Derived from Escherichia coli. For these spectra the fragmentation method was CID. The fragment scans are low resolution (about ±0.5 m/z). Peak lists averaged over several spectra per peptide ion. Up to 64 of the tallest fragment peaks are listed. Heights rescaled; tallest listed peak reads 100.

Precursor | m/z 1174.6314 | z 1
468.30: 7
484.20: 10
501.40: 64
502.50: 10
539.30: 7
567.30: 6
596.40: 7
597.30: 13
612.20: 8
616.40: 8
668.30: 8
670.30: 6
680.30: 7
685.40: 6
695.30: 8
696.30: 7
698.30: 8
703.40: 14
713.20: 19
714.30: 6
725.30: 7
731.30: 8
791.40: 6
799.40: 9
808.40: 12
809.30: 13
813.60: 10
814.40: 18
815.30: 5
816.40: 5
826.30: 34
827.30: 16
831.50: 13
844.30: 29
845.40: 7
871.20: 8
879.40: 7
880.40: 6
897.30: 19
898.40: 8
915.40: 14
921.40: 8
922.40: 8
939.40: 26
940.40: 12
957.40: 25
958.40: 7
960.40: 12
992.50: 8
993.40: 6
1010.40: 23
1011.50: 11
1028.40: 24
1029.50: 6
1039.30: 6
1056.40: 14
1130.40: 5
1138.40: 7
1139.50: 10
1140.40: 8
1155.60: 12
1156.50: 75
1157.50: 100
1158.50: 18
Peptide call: ITEQSDGLLAK (confidence 99%)
Mods: none
Calculated mass: 1173.6241 Da
Matched intensity: 62%
Protein match: PTS system glucitol/sorbitol-specific EIIB component (srlE, P56580)
Assigned peaks: 484.20 = y(5)-NH3; 501.40 = y(5); 502.50 = y(5) iso1; 703.40 = y(7); 713.20 = b(7)-H2O; 714.30 = b(7)-H2O iso1; 731.30 = b(7); 814.40 = y(8)-NH3; 815.30 = y(8)-NH3 iso1; 826.30 = b(8)-H2O; 827.30 = b(8)-H2O iso1; 844.30 = b(8); 845.40 = b(8) iso1; 939.40 = b(9)-H2O; 940.40 = b(9)-H2O iso1; 957.40 = b(9); 958.40 = b(9) iso1; 960.40 = y(9); 1010.40 = b(10)-H2O; 1011.50 = b(10)-H2O iso1; 1028.40 = b(10); 1029.50 = b(10) iso1; 1156.50 = precursor-H2O; 1157.50 = precursor-NH3